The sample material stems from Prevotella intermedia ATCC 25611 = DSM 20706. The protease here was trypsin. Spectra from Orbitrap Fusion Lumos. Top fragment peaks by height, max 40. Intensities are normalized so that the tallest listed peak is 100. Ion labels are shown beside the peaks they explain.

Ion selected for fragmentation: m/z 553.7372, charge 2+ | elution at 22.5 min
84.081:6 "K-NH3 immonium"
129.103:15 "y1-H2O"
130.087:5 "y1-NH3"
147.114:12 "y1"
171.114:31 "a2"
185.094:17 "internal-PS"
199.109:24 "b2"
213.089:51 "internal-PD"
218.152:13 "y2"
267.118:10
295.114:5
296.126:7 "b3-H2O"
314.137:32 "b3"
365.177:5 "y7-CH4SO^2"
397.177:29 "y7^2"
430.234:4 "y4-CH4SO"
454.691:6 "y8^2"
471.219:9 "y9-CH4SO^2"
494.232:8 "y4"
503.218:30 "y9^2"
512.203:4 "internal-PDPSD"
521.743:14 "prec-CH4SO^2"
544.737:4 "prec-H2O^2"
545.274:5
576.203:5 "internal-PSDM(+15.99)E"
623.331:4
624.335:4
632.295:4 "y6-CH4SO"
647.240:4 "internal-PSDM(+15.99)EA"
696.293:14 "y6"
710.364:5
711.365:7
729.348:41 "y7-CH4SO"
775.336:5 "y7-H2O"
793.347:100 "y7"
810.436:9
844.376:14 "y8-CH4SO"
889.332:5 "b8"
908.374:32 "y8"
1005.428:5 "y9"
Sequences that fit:
- TPDPSDM(+15.99)EAK | 0.99
Modifications: oxidation on M7
Formula: C44H71N11O20S
Theoretical neutral mass: 1105.4598 Da
Precursor error: +0.1 ppm
Bonds covered: 7 of 9
Observed mass: 1105.460 Da
Order not fixed by the main ion series: S5-D6, M7-E8